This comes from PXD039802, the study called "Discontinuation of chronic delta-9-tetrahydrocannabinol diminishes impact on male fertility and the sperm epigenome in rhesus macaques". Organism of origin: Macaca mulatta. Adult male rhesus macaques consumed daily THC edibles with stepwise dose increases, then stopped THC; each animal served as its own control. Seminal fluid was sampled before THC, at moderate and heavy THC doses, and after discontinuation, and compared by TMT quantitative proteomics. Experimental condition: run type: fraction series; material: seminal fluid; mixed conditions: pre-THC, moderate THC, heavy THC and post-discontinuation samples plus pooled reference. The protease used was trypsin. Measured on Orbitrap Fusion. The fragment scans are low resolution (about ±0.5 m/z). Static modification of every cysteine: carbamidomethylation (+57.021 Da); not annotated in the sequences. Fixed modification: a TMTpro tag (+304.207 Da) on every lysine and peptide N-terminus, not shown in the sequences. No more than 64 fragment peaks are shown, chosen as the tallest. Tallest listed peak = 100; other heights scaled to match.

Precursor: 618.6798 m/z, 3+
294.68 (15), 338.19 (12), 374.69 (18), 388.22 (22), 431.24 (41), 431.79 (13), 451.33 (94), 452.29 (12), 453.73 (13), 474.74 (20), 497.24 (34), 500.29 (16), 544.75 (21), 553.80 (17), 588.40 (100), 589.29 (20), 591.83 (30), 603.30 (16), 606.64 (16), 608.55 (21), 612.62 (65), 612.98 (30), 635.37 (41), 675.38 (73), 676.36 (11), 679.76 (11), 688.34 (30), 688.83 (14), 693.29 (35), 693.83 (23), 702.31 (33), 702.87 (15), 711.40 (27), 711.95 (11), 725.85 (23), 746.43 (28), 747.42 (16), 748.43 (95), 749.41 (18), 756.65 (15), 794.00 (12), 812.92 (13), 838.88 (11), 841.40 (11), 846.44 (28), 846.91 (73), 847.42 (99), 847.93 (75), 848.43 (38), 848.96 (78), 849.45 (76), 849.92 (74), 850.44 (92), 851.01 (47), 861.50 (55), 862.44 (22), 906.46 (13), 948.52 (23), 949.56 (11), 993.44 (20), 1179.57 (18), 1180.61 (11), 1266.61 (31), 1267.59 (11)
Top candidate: VCALLSCASHK
Assignment confidence: secure, 99%
Mods: only the fixed ones; Formula: C67[13C]14H138N18[15N]4O22S2; Monoisotopic mass: 1853.0149 Da; Backbone bonds with an ion: 9 of 10; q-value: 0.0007; Order not fixed by the main ion series: C2-A3
Interpreted peaks:
294.68 y2 2+
338.19 y3 2+
431.24 b5 2+ or y9 3+
451.33 y1
452.29 y1 iso1
453.73 y5 2+
474.74 b6 2+
497.24 y6 2+
544.75 y7-H2O 2+
553.80 y7 2+
588.40 y2
589.29 y2 iso1
612.62 precursor-H2O 3+
635.37 b3
675.38 y3
676.36 y3 iso1
702.31 b10 2+
725.85 y10 2+
746.43 y4
747.42 y4 iso1
748.43 b4
749.41 b4 iso1
861.50 b5
862.44 b5 iso1
906.46 y5
948.52 b6
949.56 b6 iso1
993.44 y6
1179.57 b8
1180.61 b8 iso1
1266.61 b9
1267.59 b9 iso1